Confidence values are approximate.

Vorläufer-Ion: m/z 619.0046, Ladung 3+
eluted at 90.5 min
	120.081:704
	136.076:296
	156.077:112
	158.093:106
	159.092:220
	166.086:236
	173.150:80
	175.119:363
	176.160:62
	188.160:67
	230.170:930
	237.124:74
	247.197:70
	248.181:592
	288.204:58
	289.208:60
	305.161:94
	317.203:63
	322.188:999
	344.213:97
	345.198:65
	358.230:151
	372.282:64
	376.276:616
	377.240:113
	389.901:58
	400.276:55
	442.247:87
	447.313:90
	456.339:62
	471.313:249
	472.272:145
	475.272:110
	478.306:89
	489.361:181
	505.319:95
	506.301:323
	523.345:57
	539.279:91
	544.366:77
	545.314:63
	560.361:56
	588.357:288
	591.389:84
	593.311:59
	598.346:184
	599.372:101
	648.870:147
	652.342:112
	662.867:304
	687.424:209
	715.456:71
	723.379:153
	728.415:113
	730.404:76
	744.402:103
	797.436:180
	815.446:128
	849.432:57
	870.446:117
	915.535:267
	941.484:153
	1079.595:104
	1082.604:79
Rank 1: (+229.16)-QIQESVAFASQVYR
Probability correct: 99%
Mods: a TMT 6/10/11-plex tag on the N-terminus
Share of listed intensity explained: 34%
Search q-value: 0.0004
Taxon: Mus musculus
What each peak is:
mz,ion
120.081,F immonium
136.076,Y immonium
158.093,y1-NH3
175.119,y1
230.170,cleaved tag
358.230,b1
471.313,b2
599.372,b3
652.342,y5
723.379,y6
728.415,b4
797.436,b5-H2O
815.446,b5
870.446,y7
941.484,y8
Probable co-eluting peptide: (+229.16)-SGTLVIDFR [z=2] - y2 322.188, b3 475.272, b4 588.357, b5 687.424, b7 915.535

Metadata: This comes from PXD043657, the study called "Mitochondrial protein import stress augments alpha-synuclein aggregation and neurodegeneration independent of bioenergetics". Sample organism: Mus musculus. The sample: material: spinal cord, Triton X-100 insoluble fraction; extract: 0.5% Triton X-100 insoluble fraction. The proteins had been digested by trypsin. The instrument was Orbitrap Fusion Lumos.